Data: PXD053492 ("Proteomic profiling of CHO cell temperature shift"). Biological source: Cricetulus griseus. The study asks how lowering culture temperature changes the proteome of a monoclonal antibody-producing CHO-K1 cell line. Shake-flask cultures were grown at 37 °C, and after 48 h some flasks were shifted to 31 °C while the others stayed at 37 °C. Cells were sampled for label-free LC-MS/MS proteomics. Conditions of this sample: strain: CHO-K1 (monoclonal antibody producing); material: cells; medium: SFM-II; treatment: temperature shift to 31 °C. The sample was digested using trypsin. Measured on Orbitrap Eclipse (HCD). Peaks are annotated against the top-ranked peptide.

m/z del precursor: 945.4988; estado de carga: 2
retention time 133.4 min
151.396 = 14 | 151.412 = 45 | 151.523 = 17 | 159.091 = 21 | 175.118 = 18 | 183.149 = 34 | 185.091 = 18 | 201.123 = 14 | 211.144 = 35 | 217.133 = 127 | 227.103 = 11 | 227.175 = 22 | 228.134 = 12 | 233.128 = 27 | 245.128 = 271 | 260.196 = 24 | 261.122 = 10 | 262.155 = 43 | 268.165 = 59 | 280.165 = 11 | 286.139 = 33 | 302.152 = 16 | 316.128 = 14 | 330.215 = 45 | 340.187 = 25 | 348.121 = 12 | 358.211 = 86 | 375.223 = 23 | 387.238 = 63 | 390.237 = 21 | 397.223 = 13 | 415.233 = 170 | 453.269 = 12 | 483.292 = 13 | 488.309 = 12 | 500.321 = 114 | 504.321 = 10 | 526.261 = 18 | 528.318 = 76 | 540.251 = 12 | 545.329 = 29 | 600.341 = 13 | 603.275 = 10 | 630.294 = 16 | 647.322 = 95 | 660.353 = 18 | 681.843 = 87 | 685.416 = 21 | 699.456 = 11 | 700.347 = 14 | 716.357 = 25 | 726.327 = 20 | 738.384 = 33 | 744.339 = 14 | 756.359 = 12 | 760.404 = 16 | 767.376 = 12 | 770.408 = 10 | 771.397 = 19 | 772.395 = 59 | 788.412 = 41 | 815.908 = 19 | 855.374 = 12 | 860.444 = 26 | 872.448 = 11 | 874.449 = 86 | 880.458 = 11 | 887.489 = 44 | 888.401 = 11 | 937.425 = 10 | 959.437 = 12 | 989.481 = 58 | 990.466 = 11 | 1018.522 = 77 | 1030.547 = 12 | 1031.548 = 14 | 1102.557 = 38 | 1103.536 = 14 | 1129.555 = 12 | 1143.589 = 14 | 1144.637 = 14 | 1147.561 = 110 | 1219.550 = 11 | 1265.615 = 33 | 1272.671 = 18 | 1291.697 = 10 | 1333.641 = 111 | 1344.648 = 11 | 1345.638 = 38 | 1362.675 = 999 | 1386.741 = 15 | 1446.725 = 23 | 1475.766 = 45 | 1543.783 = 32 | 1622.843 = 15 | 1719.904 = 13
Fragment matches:
- y1, 175.118
- LP-CO internal, 183.149
- LP internal, 211.144
- PF-CO internal, 217.133
- NL internal, 228.134
- PY-CO internal, 233.128
- PF internal, 245.128
- PY internal, 261.122
- b3, 268.165
- LPF internal, 358.211
- a4, 387.238
- b4-H2O, 397.223
- b4, 415.233
- a5, 500.321
- b5, 528.318
- PYLDN internal, 603.275
- y5-NH3, 630.294
- y5, 647.322
- y11++, 681.843
- PYLDNL internal, 716.357
- y12++, 738.384
- y6, 760.404
- y14++, 860.444
- y7, 874.449
- y8, 989.481
- y9, 1102.557
- y10, 1265.615
- y11-H2O, 1344.648
- y11-NH3, 1345.638
- y11, 1362.675
- y12, 1475.766
- y13, 1622.843
- y14, 1719.904
Rank 1: GLPFIPYLDNLPNFNR
ID confidence: 99%
Alternatives: none
Modifications: none
Calculated mass: 1888.9836 Da
Explained intensity: 66%
Bond coverage: 11 of 15
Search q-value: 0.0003
Observed mass: 1888.983 Da
Order not shown by the fragments: G1-L2, P12-N15